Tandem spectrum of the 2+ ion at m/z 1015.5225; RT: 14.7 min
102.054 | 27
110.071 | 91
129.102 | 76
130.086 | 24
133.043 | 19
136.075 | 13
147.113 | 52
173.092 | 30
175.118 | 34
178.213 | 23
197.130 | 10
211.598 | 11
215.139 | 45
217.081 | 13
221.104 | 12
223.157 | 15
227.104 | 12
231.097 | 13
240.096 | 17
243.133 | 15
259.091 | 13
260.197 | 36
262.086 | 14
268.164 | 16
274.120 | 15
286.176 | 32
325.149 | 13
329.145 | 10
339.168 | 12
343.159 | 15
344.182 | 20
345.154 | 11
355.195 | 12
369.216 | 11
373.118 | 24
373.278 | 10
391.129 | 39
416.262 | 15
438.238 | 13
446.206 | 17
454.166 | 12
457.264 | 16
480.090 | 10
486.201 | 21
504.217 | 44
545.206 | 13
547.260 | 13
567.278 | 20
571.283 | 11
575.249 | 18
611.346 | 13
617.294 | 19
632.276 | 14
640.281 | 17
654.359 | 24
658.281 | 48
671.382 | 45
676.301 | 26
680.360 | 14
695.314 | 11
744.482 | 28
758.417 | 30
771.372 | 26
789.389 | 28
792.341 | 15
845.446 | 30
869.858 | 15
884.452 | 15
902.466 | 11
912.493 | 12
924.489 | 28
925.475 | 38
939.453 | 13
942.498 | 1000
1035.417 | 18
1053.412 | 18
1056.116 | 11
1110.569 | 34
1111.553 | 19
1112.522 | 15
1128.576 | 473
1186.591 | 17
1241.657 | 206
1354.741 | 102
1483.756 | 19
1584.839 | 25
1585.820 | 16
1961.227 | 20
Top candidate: TALC(cam)TELLWPSSPASLQR
Posterior probability: 99%
Mods: carbamidomethylation on C4
Molecular formula: C89H144N24O28S
Precursor error: +0.1 ppm
Intensity explained: 73%
Bonds covered: 13 of 17
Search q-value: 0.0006
Labelled peaks: y1 (175.12) | y3 (416.26) | y6 (671.38) | y7 (758.42) | y8 (845.45) | y9 (942.50) | y10 (1128.58) | y11 (1241.66) | y12 (1354.74) | y14 (1584.84) | b2 (173.09) | b3 (286.18) | b4 (446.21) | b5 (547.26) | b6 (676.30) | b7 (789.39) | b8 (902.47) | y6-NH3 (654.36) | y9-H2O (924.49) | y9-NH3 (925.48) | y10-H2O (1110.57) | y10-NH3 (1111.55) | b3-H2O (268.16) | b6-H2O (658.28) | b7-H2O (771.37) | b8-H2O (884.45) | internal-EL-CO (215.14) | internal-TE (231.10) | internal-EL (243.13) | internal-C(cam)T (262.09) | internal-LC(cam) (274.12) | internal-SSPA (343.16) | internal-TEL (344.18) | internal-C(cam)TE-H2O (373.12) | internal-C(cam)TE (391.13) | internal-TELL (457.26) | Imm-E (102.05) | Imm-C(cam) (133.04)

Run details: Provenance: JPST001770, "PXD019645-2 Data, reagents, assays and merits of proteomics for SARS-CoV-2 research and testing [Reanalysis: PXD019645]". Peptides were generated by digestion with trypsin. Tandem mass spectra were obtained on Orbitrap Fusion Lumos.